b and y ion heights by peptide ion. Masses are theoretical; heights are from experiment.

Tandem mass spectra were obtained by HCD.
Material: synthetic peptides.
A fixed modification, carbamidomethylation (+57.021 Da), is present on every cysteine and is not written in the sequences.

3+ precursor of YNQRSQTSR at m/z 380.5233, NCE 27
175.1190 65 y1
262.1510 36 y2
278.1135 28 b2
363.1987 64 y3
367.6988 78 y6++
431.7281 435 y7++
488.7496 999 y8++
491.2572 26 y4
578.2892 42 y5

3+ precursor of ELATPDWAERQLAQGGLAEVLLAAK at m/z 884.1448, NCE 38
145.0972 237 y3++
147.1128 478 y1
218.1499 565 y2
243.1339 999 b2
289.1870 660 y3
314.1711 542 b3
402.2711 480 y4
415.2187 218 b4
515.3552 375 y5
614.4236 158 y6
627.2985 226 b6
743.4662 160 y7
814.5033 216 y8
862.4235 195 b16++
1012.5680 267 y19++
1041.6302 258 y11
1068.5397 218 b20++
1118.6079 227 y21++
1410.7012 135 b12

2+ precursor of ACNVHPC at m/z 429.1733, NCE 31
179.0485 219 y1
232.0750 284 b2
276.1013 999 y2
346.1180 69 b3
393.6547 94 y6++
413.1602 268 y3
512.2286 99 y4
582.2453 51 b5
626.2715 454 y5
786.3022 99 y6

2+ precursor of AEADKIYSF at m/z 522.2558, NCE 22
166.0863 355 y1
201.0870 912 b2
253.1183 420 y2
272.1241 97 b3
387.1510 32 b4
396.2003 14 b7++
416.1816 80 y3
422.2160 30 y7++
439.7163 44 b8++
486.7373 48 y8++
515.2460 31 b5
529.2657 17 y4
628.3301 112 b6
657.3607 47 y5
772.3876 165 y6
791.3934 280 b7
843.4247 999 y7
878.4254 225 b8
972.4673 25 y8

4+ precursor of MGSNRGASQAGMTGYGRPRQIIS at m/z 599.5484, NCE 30
106.0499 22 y1
189.0692 45 b2
219.1339 6 y2
276.1013 7 b3
337.6556 15 b7++
381.1716 24 b8++
390.1442 3 b4
445.2009 49 b9++
463.7802 6 y8++
480.7194 25 b10++
509.2302 11 b11++
545.3118 16 y9++
546.2453 8 b5
573.8226 104 y10++
603.2668 6 b6
624.3464 188 y11++
669.3498 10 y19+++
674.3039 53 b7
689.8666 97 y12++
707.3641 38 y20+++
718.3774 511 y13++
736.3748 207 y21+++
753.8959 424 y14++
755.3820 999 y22+++
761.3359 52 b8
817.9252 44 y15++
861.4412 29 y16++
889.3945 30 b9
890.4043 12 b18++
925.4705 8 y18++
1017.4531 17 b11

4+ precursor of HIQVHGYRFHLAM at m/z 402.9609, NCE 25
150.0583 461 y1
221.0954 83 y2
251.1503 108 b2
308.1717 59 b5++
379.2088 39 b3
410.8782 13 y10+++
425.8880 999 b10+++
463.5827 328 b11+++
478.2773 88 b4
487.2617 203 b12+++
496.2647 42 b8++
569.7989 110 b9++
615.8137 13 y10++
638.3283 854 b10++
694.8704 17 b11++
774.4080 10 y6

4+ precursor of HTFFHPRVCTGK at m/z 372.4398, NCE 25
147.1128 64 y1
204.1343 29 y2
239.1139 78 b2
273.1498 37 y7+++
305.1819 22 y3
318.8361 24 y8+++
335.6584 105 b5++
360.6947 15 y6++
386.1823 71 b3
394.8590 35 b9+++
409.2211 999 y7++
416.8817 21 y10+++
428.5416 22 b10+++
447.5487 53 b11+++
450.5643 25 y11+++
462.2354 6 b7++
465.2126 8 y4
477.7505 107 y8++
511.7696 6 b8++
533.2507 251 b4
551.2847 71 y9++
564.2810 15 y5
591.7849 18 b9++
624.8190 12 y10++
642.3088 15 b10++
670.3096 14 b5
817.4349 41 y7

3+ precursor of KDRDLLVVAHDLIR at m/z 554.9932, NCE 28
175.1190 433 y1
244.1292 201 b2
288.2030 128 y2
327.1901 707 y5++
362.7086 550 y6++
371.2163 335 b6++
401.2871 206 y3
412.2429 583 y7++
420.7505 999 b7++
461.7771 259 y8++
470.2847 661 b8++
505.8033 525 b9++
515.2573 81 b4
516.3140 584 y4
574.3328 248 b10++
628.3413 82 b5
631.8462 209 b11++
653.3729 991 y5
688.3882 93 b12++
724.4100 915 y6
741.4254 237 b6
744.9303 120 b13++
767.9387 122 y13++
823.4785 500 y7
840.4938 418 b7
922.5469 139 y8
939.5622 169 b8
1010.5993 246 b9

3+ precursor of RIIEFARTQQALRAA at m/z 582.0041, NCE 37
161.0921 79 y2
256.6632 8 b4++
270.1924 34 b2
317.1932 50 y3
330.1974 8 b5++
365.7159 13 b6++
383.2765 66 b3
430.2773 79 y4
443.7665 106 b7++
494.2903 27 b8++
501.3144 162 y5
507.7938 20 y9++
512.3191 263 b4
543.3123 56 y10++
558.3196 999 b9++
616.8466 255 y11++
622.3489 180 b10++
629.3729 168 y6
657.8675 247 b11++
659.3875 139 b5
681.3679 119 y12++
714.4095 175 b12++
730.4246 104 b6
737.9099 298 y13++
757.4315 113 y7
794.4519 258 y14++
858.4792 150 y8

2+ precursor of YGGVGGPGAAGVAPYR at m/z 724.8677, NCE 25
175.1190 36 y1
221.0921 52 b2
278.1135 296 b3
338.1823 12 y2
377.1819 170 b4
434.2034 77 b5
435.2350 361 y3
479.7589 166 y10++
491.2249 132 b6
506.2722 403 y4
508.2696 98 y11++
536.7803 98 y12++
586.3146 97 y13++
588.2776 11 b7
605.3406 46 y5
614.8253 144 y14++
643.3360 91 y15++
645.2991 25 b8
662.3621 346 y6
733.3992 414 y7
787.3734 74 b10
804.4363 109 y8
844.3948 21 b11
861.4577 74 y9
943.4632 117 b12
958.5105 689 y10
1014.5003 137 b13
1015.5320 430 y11
1072.5535 999 y12
1171.6218 16 y13
1228.6433 16 y14
1274.6165 15 b15
1285.6648 10 y15

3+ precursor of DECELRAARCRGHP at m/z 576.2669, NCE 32
116.0706 999 y1
245.0768 283 b2
253.1295 58 y2
405.1075 60 b3
462.7327 48 y8++
597.3253 91 y10++
626.2827 78 y5
737.8355 174 b12++
741.8619 213 y12++
806.3650 321 b13++

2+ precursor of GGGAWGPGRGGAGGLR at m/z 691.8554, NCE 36
115.0502 20 b2
172.0717 322 b3
175.1190 999 y1
243.1088 386 b4
402.2459 55 y4
429.1881 215 b5
449.2543 112 y10++
477.7650 194 y11++
486.2096 194 b6
530.3045 102 y6
570.8047 130 y12++
587.3260 522 y7
604.7996 29 b15++
606.3232 50 y13++
634.8340 85 y14++
796.3849 128 b9
954.5228 34 y11
981.4650 50 b12
1038.4865 42 b13
1095.5078 233 b14
1208.5919 222 b15